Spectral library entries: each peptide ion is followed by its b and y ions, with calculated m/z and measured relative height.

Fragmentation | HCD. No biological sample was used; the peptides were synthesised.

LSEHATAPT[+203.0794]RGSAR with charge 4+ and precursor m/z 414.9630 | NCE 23
175.119;60 = y1
201.123;350 = b2
330.166;40 = b3
442.221;40 = b11(3+)
443.229;180 = y11(3+)
467.225;480 = b4
474.249;70 = y7(2+)
515.253;999 = y13(3+)
538.262;310 = b5
595.810;140 = y10(2+)
639.310;50 = b6
710.347;160 = b7

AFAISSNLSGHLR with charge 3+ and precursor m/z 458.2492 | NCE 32
175.119;160 = y1
219.113;689 = b2
285.161;30 = y5(2+)
288.203;90 = y2
290.150;230 = b3
341.703;40 = y6(2+)
398.725;60 = y7(2+)
425.262;80 = y3
442.241;150 = y8(2+)
482.283;370 = y4
485.757;390 = y9(2+)
542.299;110 = y10(2+)
569.315;999 = y5
577.817;90 = y11(2+)
682.399;360 = y6
796.442;280 = y7
883.474;320 = y8
970.506;889 = y9
1083.591;10 = y10

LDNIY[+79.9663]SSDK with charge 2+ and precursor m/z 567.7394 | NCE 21
147.113;40 = y1
229.118;420 = b2
262.140;30 = y2
343.161;340 = b3
349.172;20 = y3
436.204;150 = y4
453.684;410 = y7(2+)
456.245;190 = b4
511.197;130 = y8(2+)
679.233;999 = y5
699.275;80 = b5
792.318;290 = y6
906.360;719 = y7
988.366;30 = b8
1021.387;350 = y8

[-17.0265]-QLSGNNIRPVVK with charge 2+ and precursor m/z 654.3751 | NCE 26
147.113;999 = y1
225.123;40 = b2
246.181;659 = y2
312.155;120 = b3
345.250;20 = y3
369.177;50 = b4
413.269;40 = y7(2+)
433.728;270 = b8(2+)
442.302;649 = y4
470.290;110 = y8(2+)
482.254;130 = b9(2+)
483.220;100 = b5
498.801;230 = y9(2+)
531.788;80 = b10(2+)
542.317;509 = y10(2+)
597.263;250 = b6
598.404;519 = y5
598.859;10 = y11(2+)
710.347;190 = b7
711.488;170 = y6
825.531;150 = y7
866.448;400 = b8
939.573;40 = y8
996.595;40 = y9
1062.569;400 = b10
1083.627;20 = y10
1161.637;539 = b11

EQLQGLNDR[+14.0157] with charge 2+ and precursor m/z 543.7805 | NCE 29
189.135;140 = y1
258.108;290 = b2
304.162;50 = y2
358.688;60 = y6(2+)
371.193;50 = b3
415.230;50 = y7(2+)
418.204;220 = y3
531.289;110 = y4
588.310;999 = y5
716.369;500 = y6
829.453;509 = y7

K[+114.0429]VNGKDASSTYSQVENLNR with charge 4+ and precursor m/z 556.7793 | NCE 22
175.119;40 = y1
289.162;140 = y2
323.169;60 = y5(2+)
372.704;160 = y6(2+)
402.246;120 = y3
422.542;40 = b11(3+)
436.733;50 = y7(2+)
451.553;110 = b12(3+)
457.738;30 = b8(2+)
480.249;60 = y8(2+)
494.239;50 = b13(3+)
516.289;490 = y4
527.262;150 = b14(3+)
551.778;420 = b10(2+)
628.301;100 = y17(3+)
633.310;320 = b11(2+)
645.331;999 = y5
645.985;50 = b17(3+)
676.826;290 = b12(2+)
740.855;909 = b13(2+)
744.400;360 = y6
790.389;290 = b14(2+)
872.458;40 = y7
911.932;60 = b16(2+)

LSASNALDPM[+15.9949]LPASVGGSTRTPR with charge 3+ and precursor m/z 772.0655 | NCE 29
201.123;40 = b2
359.193;10 = b4
473.235;10 = b5
544.273;40 = b6
593.320;70 = y12(2+)
649.862;20 = y13(2+)
657.357;10 = b7
723.380;10 = y14(2+)
771.906;999 = y15(2+)
829.420;250 = y16(2+)
885.962;210 = y17(2+)
921.481;110 = y18(2+)
978.502;80 = y19(2+)
1022.018;70 = y20(2+)
1057.537;30 = y21(2+)
1101.053;20 = y22(2+)

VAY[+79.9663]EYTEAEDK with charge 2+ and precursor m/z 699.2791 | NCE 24
147.113;70 = y1
171.113;440 = b2
262.140;180 = y2
391.182;80 = y3
414.142;310 = b3
462.219;210 = y4
543.185;240 = b4
591.262;180 = y5
614.226;60 = y9(2+)
649.745;799 = y10(2+)
692.310;410 = y6
706.248;140 = b5
807.296;50 = b6
855.373;440 = y7
936.339;60 = b7
984.416;360 = y8
1007.376;40 = b8
1136.418;60 = b9
1227.445;999 = y9
1251.445;30 = b10
1298.482;240 = y10

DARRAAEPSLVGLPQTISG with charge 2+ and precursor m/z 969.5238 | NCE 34
163.071;70 = y2
276.155;10 = y3
343.172;40 = b3
377.203;40 = y4
477.741;50 = b9(2+)
499.274;70 = b4
505.262;30 = y5
534.283;110 = b10(2+)
570.311;30 = b5
583.817;90 = b11(2+)
602.314;549 = y6
612.328;420 = b12(2+)
641.348;70 = b6
668.870;320 = b13(2+)
715.398;40 = y7
717.397;80 = b14(2+)
770.390;260 = b7
772.420;30 = y8
781.426;270 = b15(2+)
831.950;230 = b16(2+)
876.492;30 = y17(2+)
888.492;90 = b17(2+)
912.010;999 = y18(2+)
932.008;80 = b18(2+)
1067.559;20 = b10
1166.628;30 = b11
1168.657;70 = y12
1223.649;50 = b12
1336.733;80 = b13

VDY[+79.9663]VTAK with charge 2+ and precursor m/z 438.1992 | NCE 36
147.113;789 = y1
215.103;200 = b2
218.150;519 = y2
319.198;999 = y3
418.266;220 = y4
458.132;849 = b3
661.296;250 = y5
776.323;619 = y6